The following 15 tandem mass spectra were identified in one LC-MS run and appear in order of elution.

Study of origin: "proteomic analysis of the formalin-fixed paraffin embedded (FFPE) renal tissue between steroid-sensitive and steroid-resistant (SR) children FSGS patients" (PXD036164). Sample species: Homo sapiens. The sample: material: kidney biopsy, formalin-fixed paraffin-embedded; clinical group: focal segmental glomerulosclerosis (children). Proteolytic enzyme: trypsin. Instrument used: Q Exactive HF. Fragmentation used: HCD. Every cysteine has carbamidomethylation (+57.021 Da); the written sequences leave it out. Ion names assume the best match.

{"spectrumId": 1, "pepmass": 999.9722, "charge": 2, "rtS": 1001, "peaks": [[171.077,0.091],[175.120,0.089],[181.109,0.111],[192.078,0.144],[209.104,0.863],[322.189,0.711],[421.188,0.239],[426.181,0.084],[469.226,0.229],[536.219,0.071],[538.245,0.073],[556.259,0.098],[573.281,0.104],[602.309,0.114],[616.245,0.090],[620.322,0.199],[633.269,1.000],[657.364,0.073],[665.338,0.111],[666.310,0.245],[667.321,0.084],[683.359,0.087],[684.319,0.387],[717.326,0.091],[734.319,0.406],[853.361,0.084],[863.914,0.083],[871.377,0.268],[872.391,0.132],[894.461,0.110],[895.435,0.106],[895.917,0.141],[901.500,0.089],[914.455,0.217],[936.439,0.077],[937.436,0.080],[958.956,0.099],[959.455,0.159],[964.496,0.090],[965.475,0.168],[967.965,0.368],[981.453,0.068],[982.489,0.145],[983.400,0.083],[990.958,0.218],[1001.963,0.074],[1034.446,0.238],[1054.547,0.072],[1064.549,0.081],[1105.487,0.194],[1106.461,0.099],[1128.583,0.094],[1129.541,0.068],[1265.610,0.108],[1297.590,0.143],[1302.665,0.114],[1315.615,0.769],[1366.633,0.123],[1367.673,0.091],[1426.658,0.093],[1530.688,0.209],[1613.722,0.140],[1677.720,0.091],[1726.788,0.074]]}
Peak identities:
181.109	a2
209.104	b2
322.189	b3
421.188	y3
469.226	b4
536.219	y4
538.245	b5-H2O
556.259	b5
616.245	y5-NH3
620.322	b6-CH4SO
633.269	y5
666.310	b6-H2O
683.359	PLAYHT internal
684.319	b6
734.319	y6
853.361	y7-H2O
863.914	y15-CH4SO²⁺
871.377	y7
894.461	b8
895.917	y15²⁺
901.500	b9-CH4SO
967.965	parent-CH4SO²⁺
990.958	parent-H2O²⁺
1034.446	y8
1105.487	y9
1265.610	b11
1297.590	y11-H2O
1302.665	b12-CH4SO
1315.615	y11
1426.658	y12-NH3
1530.688	y13
1677.720	y14
Leading candidate: AHLM[Oxidation]SQPLAYHTPDCNK (99%)
PTMs: oxidation on M4 | Calculated monoisotopic mass: 1997.9088 Da | Neutral mass: 1997.930 Da

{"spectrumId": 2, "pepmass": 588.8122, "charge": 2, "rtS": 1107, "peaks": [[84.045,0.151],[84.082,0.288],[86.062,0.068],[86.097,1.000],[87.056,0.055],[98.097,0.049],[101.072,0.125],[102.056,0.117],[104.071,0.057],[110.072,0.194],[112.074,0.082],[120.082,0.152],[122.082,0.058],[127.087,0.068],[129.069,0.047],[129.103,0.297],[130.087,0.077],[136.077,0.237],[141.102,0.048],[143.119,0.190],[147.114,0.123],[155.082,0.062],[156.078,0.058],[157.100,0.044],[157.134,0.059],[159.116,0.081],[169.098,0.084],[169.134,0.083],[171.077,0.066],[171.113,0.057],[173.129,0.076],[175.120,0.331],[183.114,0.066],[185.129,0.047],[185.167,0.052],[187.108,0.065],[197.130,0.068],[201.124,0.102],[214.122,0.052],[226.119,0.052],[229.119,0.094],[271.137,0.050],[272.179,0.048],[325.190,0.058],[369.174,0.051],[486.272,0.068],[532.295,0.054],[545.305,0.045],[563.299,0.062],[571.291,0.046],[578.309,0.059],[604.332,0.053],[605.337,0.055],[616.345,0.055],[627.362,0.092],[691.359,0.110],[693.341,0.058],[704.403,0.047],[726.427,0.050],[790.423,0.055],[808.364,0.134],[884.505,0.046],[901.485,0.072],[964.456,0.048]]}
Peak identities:
84.045	imm(Q-NH3)
86.097	imm(L/I)
101.072	imm(Q)
175.120	y1
201.124	a2
229.119	b2
369.174	b4-H2O
563.299	y5
627.362	y6-CH4SO
691.359	y6
726.427	y7-CH4SO
790.423	y7
Leading candidate: LDSAVQM[Oxidation]AGLR (99%)
PTMs: oxidation on M7 | Calculated monoisotopic mass: 1175.5969 Da | Neutral mass: 1175.610 Da

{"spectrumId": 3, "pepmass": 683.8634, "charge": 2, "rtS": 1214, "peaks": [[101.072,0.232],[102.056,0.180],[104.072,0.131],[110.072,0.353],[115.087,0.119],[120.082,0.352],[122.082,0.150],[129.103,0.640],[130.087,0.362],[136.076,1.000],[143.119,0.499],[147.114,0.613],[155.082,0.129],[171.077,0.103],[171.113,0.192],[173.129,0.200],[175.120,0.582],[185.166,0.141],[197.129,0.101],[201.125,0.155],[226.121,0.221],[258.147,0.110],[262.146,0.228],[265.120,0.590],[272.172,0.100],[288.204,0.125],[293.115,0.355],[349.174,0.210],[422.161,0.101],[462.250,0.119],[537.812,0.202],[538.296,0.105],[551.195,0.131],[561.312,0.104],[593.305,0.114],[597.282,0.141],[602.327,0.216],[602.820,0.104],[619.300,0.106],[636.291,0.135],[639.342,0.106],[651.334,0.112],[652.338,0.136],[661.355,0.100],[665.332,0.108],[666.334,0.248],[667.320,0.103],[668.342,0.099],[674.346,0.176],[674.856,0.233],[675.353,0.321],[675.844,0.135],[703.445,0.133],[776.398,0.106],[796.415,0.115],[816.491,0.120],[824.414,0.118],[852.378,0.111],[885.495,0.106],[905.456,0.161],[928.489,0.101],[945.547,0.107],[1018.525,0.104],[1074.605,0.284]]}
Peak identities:
102.056	imm(E)
129.103	y1-H2O
130.087	y1-NH3
136.076	imm(Y)
147.114	y1
265.120	a2
293.115	b2
349.174	y3
422.161	b3
462.250	y4
537.812	y9²⁺
551.195	b4
602.327	y10²⁺
674.856	parent-H2O²⁺
675.353	parent-NH3²⁺
703.445	y6
905.456	b7
945.547	y8
1074.605	y9
Leading candidate: YEEEIKLLSDK (99%)
PTMs: none | Calculated monoisotopic mass: 1365.7028 Da | Neutral mass: 1365.712 Da

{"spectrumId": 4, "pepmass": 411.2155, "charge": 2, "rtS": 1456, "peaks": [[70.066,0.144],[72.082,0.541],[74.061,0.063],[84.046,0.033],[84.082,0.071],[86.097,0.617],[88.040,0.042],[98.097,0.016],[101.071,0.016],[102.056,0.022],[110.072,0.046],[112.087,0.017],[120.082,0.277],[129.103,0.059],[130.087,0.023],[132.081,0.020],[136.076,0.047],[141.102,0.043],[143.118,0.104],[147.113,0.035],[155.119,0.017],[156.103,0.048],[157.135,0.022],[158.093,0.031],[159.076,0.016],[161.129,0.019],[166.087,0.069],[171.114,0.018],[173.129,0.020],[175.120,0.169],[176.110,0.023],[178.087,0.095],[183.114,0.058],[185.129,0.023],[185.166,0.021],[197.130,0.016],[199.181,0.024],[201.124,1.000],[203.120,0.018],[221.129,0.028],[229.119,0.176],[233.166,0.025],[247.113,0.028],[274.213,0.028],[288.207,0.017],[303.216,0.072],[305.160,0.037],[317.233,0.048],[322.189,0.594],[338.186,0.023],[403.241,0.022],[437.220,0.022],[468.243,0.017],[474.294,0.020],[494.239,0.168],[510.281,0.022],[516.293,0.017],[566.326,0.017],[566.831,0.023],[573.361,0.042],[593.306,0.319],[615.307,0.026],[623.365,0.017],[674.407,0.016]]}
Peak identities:
72.082	imm(V)
86.097	imm(L/I)
88.040	a1
112.087	imm(R-NH3)
120.082	imm(F)
158.093	y1-NH3
175.120	y1
201.124	a2
229.119	b2
305.160	y2-NH3
322.189	y2
437.220	y3
494.239	y4
593.306	y5
Leading candidate: DIVGDFR (98%)
PTMs: none | Calculated monoisotopic mass: 820.4079 Da | Neutral mass: 820.416 Da

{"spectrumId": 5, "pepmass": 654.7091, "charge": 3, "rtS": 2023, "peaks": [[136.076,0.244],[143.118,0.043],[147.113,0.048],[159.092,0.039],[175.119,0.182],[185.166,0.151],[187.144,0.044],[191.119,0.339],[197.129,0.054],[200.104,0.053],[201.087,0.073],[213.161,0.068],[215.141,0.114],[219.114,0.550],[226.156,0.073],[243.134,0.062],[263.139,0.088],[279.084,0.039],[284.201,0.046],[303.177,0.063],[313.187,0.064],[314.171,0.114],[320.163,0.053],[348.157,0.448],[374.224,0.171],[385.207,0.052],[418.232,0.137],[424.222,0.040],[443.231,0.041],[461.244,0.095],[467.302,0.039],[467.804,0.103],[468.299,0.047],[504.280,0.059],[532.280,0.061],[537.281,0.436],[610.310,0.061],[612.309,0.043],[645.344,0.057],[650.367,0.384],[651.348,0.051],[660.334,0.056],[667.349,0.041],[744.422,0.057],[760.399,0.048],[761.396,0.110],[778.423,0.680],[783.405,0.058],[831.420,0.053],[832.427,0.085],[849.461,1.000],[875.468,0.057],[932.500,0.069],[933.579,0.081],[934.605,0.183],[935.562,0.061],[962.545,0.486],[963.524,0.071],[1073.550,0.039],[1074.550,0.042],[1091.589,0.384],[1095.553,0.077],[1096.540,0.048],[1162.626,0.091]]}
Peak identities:
136.076	imm(Y)
147.113	y1
185.166	a2
213.161	b2
284.201	b3
418.232	y4
650.367	y6-H2O
651.348	y6-NH3
783.405	y13²⁺
831.420	y7
875.468	y15²⁺
1074.550	y9-NH3
1091.589	y9
Leading candidate: LVALHTVHFIYHLPSSK (90%)
PTMs: none | Calculated monoisotopic mass: 1961.0887 Da | Neutral mass: 1961.105 Da
Probable co-eluting peptide: FAELAQIYAQR, 2+, precursor 655.35. Ions: y1 175.119, b2 219.114, y2 303.177, b3 348.157, b4 461.244, b5 532.280, y4 537.281, b6 660.334, y6 778.423, y7 849.461, y8 962.545, y10 1162.626

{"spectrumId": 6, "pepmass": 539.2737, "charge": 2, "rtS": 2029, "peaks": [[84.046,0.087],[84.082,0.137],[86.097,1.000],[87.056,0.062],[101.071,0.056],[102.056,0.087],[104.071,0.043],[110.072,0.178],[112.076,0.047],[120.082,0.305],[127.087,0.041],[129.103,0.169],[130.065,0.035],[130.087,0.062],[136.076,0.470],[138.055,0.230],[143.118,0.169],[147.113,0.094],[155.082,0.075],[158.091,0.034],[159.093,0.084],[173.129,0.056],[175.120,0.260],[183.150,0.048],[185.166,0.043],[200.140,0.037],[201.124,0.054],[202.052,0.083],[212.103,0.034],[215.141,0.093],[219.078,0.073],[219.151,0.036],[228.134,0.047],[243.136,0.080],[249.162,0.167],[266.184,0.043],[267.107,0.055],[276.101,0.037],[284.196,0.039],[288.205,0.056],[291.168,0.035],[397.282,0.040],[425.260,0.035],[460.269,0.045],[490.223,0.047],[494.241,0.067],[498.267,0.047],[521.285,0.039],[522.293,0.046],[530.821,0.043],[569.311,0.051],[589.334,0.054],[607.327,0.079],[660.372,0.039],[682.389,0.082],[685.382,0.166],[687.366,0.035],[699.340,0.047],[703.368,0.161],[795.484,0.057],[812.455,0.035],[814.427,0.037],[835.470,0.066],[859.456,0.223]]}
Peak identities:
155.082	b2-CH4SO
158.091	y1-NH3
159.093	imm(W)
175.120	y1
212.103	b3-CH4SO
219.078	b2
276.101	b3
460.269	y3
703.368	y5
859.456	y7
Leading candidate: AM[Oxidation]GVGWWVR (90%)
PTMs: oxidation on M2 | Calculated monoisotopic mass: 1076.5226 Da | Neutral mass: 1076.533 Da

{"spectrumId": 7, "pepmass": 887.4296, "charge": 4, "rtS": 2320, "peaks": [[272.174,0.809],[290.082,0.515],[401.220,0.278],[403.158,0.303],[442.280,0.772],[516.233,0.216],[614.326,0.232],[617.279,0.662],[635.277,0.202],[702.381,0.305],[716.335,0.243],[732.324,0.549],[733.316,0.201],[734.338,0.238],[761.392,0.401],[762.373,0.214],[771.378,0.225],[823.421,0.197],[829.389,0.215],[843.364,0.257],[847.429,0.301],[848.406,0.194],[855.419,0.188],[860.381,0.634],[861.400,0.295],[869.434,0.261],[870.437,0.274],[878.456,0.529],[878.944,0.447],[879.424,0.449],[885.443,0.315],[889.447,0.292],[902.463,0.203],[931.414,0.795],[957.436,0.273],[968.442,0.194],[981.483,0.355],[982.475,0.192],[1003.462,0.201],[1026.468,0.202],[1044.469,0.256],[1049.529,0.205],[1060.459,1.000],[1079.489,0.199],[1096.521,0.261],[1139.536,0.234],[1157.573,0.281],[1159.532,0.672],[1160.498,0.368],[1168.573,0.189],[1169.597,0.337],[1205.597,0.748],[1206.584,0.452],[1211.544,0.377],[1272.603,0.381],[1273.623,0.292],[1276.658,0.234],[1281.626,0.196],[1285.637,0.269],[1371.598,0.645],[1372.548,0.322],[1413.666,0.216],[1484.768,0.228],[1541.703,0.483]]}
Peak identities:
272.174	y2
401.220	y3
403.158	b4-H2O
516.233	y4
617.279	y5
732.324	y6
762.373	b15-H2O²⁺
771.378	b15²⁺
829.389	b8
843.364	y7-NH3
848.406	b17²⁺
860.381	y7
931.414	y8
957.436	b9
1003.462	y18²⁺
1026.468	b10-H2O
1044.469	b10
1060.459	y9
1079.489	b21-H2O²⁺
1139.536	b11-H2O
1157.573	b11
1159.532	y10
1272.603	y11
1285.637	b12
1413.666	b14
Leading candidate: FSGEVHTAQSLQGAQPGDTYTVLVEAQDTDEPR (99%)
PTMs: none | Calculated monoisotopic mass: 3545.6546 Da | Neutral mass: 3545.689 Da
Probable co-eluting peptide: CELCDDGYFGDPLGR, 2+, precursor 887.37. Ions: b2 290.082, y4 442.280, y6 614.326, y9 981.483, y11 1211.544

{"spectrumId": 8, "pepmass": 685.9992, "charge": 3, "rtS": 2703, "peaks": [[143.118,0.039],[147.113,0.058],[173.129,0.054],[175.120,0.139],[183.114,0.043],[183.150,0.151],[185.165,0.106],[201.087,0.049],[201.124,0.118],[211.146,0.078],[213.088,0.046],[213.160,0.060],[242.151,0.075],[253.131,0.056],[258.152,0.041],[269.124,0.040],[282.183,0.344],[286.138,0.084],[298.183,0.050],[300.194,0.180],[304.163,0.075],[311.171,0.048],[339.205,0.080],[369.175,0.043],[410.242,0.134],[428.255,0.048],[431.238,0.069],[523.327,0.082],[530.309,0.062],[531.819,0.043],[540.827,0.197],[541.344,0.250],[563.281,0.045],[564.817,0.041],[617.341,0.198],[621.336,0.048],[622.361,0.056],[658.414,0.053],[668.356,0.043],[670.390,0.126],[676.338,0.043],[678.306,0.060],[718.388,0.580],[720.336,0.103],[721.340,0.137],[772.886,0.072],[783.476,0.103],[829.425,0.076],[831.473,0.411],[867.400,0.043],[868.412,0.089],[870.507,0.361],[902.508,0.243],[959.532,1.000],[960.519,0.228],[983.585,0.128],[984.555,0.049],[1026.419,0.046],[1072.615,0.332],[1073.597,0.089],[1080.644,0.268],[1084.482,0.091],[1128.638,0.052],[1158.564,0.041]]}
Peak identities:
175.120	y1
201.087	b2
304.163	y2
563.281	y5
678.306	y6
1026.419	y9
Leading candidate: AELNFGAITLNSM[Oxidation]DATSER (90%)
PTMs: oxidation on M13 | Calculated monoisotopic mass: 2054.9579 Da | Neutral mass: 2054.976 Da

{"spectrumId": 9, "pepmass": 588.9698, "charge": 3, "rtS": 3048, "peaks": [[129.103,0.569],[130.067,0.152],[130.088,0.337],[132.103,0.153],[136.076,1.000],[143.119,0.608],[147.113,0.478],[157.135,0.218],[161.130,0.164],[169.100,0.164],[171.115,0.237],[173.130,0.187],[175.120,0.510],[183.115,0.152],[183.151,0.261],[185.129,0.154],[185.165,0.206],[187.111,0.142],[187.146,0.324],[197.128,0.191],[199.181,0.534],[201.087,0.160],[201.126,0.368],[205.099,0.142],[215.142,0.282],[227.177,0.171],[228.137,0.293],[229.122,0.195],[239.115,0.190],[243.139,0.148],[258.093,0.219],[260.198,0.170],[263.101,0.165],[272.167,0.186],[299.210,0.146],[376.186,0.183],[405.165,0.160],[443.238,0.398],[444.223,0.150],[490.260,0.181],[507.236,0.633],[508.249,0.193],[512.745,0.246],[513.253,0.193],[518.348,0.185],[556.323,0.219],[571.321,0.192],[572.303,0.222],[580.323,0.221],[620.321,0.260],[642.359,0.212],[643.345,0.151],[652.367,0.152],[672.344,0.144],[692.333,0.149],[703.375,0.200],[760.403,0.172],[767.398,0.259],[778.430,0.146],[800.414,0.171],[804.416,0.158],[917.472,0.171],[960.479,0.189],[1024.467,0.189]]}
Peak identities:
175.120	y1
443.238	y5-CH4SO
507.236	y5
512.745	y9²⁺
556.323	y6-CH4SO
620.321	y6
642.359	b7
767.398	y7
960.479	y9-CH4SO
1024.467	y9
Leading candidate: AAVETLGVPCFLGGM[Oxidation]AR (90%)
PTMs: oxidation on M15 | Calculated monoisotopic mass: 1763.8699 Da | Neutral mass: 1763.888 Da

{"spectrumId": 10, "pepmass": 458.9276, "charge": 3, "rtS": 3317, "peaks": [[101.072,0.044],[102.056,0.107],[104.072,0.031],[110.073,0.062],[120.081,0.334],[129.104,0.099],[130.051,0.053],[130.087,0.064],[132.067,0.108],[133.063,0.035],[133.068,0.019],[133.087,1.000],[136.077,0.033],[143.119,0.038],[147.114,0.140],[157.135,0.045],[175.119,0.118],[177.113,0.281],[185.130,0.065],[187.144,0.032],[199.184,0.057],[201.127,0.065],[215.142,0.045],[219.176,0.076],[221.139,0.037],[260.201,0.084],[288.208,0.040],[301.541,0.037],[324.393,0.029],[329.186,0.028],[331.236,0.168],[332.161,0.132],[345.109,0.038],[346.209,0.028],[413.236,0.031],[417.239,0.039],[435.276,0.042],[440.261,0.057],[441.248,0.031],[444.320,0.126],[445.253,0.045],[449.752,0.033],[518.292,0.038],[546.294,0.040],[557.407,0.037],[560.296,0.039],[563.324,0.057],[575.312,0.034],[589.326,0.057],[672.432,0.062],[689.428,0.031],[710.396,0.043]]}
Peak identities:
102.056	imm(E)
129.104	y1-H2O
130.087	y1-NH3
147.114	y1
157.135	a2
185.130	b2
260.201	y2
331.236	y3
332.161	b3
444.320	y4
445.253	b4
557.407	y5
672.432	y6
Leading candidate: LAM[Oxidation]LEEDLLALK (99%)
PTMs: oxidation on M3 | Calculated monoisotopic mass: 1373.7476 Da | Neutral mass: 1373.761 Da

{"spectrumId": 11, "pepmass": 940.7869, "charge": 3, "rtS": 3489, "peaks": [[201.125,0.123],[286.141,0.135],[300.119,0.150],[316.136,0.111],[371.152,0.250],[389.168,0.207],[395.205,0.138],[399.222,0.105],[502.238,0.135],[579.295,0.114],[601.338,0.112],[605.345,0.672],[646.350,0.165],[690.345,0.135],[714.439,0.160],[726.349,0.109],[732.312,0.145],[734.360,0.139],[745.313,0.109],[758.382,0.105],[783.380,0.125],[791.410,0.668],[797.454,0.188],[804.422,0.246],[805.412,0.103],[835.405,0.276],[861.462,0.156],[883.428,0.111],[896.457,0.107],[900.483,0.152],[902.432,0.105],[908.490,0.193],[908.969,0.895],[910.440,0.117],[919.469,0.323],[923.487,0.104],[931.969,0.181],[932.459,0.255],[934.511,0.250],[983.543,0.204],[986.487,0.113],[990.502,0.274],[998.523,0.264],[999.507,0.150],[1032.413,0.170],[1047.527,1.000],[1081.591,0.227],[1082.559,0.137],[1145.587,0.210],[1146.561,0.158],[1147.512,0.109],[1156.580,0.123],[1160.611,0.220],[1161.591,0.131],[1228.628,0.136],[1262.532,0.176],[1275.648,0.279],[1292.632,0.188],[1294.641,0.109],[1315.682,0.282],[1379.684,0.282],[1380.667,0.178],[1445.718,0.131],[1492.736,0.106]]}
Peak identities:
286.141	DLG internal
316.136	PM[Oxidation]A internal
395.205	y3
605.345	y5
732.312	b6
791.410	y7
902.432	y8-NH3
919.469	y8
923.487	y18²⁺
990.502	y9
1047.527	y10
1160.611	y11
1262.532	b11
1275.648	y12
1445.718	y14
Leading candidate: TEPM[Oxidation]AWNETADLGLDIGAQGEPLGYR (90%)
PTMs: oxidation on M4 | Calculated monoisotopic mass: 2819.3072 Da | Neutral mass: 2819.339 Da
Probable co-eluting peptide: DTTALSFFHM[Oxidation]LNGAALR, 2+, precursor 940.98. Ions: b4 389.168, y8 861.462, b8 883.428, y9 998.523

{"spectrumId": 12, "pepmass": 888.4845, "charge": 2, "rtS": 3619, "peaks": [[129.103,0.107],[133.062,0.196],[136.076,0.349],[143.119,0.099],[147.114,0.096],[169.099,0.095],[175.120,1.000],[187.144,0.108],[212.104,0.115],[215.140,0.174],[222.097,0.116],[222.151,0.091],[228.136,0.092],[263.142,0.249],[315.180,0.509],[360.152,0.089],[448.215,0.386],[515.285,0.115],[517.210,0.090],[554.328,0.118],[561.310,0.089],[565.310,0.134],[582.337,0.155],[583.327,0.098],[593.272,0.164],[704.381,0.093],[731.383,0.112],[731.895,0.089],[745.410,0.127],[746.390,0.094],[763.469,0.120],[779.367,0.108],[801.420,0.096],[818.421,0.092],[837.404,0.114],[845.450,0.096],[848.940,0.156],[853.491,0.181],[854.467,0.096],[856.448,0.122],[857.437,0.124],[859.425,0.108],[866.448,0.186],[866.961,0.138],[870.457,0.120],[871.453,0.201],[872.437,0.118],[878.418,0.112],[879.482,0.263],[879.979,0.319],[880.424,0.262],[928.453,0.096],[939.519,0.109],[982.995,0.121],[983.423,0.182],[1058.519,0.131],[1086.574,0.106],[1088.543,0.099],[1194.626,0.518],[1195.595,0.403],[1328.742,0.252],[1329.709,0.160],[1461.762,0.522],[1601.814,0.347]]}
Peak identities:
175.120	y1
315.180	b3
360.152	y3-NH3
448.215	y4
565.310	b6-NH3
582.337	b6
731.383	y13²⁺
801.420	b15²⁺
837.404	y7
879.482	parent-H2O²⁺
879.979	parent-NH3²⁺
1194.626	y10
1328.742	b12
1461.762	y13
1601.814	b15
Leading candidate: GTRPGIPFLFLEASDR (90%)
PTMs: none | Calculated monoisotopic mass: 1774.9366 Da | Neutral mass: 1774.954 Da

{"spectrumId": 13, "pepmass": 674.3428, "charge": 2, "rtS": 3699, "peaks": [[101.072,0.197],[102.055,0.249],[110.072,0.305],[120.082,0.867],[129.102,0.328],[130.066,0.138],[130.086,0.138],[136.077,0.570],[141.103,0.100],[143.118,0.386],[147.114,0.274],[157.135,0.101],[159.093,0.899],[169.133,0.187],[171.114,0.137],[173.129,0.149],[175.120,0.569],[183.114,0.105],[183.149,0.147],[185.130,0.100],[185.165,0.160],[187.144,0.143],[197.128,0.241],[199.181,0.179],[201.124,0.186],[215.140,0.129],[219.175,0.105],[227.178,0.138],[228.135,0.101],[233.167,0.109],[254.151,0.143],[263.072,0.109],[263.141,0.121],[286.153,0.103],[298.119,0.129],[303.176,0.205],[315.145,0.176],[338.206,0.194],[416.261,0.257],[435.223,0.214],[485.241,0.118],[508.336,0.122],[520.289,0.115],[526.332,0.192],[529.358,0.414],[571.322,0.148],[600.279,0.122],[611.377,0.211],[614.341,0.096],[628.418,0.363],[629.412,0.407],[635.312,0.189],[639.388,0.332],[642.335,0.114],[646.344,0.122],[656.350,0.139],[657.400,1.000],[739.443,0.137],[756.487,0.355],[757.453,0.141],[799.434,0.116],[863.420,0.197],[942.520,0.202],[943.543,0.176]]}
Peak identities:
101.072	imm(Q)
175.120	y1
197.128	a2
338.206	b3
485.241	b4
520.289	y4
600.279	b5
635.312	y5
642.335	parent-CH4SO²⁺
863.420	y7
Leading candidate: [Gln->pyro-Glu]-QLLM[Oxidation]DLDVVM[Oxidation]R (90%)
PTMs: cyclisation to pyroglutamate on the N-terminus, oxidation on M4 and oxidation on M10 | Calculated monoisotopic mass: 1346.6574 Da | Neutral mass: 1346.671 Da

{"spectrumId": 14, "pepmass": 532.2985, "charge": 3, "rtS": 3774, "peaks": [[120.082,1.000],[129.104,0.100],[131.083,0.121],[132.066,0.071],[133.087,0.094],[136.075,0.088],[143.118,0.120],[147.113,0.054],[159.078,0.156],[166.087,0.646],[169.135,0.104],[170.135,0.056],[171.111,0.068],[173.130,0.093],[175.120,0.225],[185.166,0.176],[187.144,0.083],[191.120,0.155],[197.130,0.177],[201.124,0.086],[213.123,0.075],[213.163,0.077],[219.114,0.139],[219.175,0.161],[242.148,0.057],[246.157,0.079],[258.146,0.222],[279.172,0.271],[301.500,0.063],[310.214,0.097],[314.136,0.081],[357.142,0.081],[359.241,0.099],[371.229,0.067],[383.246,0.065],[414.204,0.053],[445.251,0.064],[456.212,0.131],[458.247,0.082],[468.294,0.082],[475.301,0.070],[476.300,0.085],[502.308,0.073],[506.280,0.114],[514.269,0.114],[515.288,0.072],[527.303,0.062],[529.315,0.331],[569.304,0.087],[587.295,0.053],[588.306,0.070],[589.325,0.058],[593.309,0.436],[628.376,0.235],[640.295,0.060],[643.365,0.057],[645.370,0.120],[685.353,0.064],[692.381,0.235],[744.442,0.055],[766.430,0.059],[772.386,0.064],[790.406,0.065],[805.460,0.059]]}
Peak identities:
120.082	imm(F)
175.120	y1
191.120	a2
219.114	b2
246.157	y2
258.146	GLS internal
359.241	y3
371.229	LGLS internal
502.308	b5
506.280	y4
529.315	y5-CH4SO
589.325	b6
593.309	y5
628.376	y6-CH4SO
692.381	y6
772.386	b9-H2O
790.406	b9
805.460	y7
Leading candidate: FALGLSGGSLVSM[Oxidation]LAR (99%)
PTMs: oxidation on M13 | Calculated monoisotopic mass: 1593.8549 Da | Neutral mass: 1593.874 Da

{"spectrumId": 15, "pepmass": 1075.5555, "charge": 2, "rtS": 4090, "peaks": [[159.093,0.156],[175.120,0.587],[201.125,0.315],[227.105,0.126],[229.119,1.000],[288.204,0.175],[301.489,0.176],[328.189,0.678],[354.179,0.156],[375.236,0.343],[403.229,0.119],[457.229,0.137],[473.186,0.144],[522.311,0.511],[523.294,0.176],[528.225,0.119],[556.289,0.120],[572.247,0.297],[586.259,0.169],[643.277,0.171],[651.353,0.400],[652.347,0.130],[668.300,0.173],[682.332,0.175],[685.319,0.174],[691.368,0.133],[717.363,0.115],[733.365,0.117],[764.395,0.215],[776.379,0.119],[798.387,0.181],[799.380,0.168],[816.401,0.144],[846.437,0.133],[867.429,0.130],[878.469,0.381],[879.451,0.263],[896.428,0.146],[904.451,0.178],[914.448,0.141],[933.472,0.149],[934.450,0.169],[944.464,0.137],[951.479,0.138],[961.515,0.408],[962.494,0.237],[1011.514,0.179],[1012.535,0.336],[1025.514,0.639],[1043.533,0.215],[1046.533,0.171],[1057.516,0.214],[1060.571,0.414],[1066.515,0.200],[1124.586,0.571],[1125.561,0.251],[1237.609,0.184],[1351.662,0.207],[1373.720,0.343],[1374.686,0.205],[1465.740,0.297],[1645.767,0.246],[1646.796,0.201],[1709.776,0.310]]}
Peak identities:
175.120	y1
201.125	a2
229.119	b2
288.204	y2
328.189	b3
375.236	y3
457.229	EVLD internal
522.311	y4
556.289	b5
651.353	y5
733.365	y12²⁺
799.380	b7
878.469	y7
961.515	y8-CH4SO
1025.514	y8
1124.586	y9
1125.561	b10
1465.740	y12
Leading candidate: VEVLDENNLVM[Oxidation]NLEFSIR (99%)
PTMs: oxidation on M11 | Calculated monoisotopic mass: 2149.0725 Da | Neutral mass: 2149.096 Da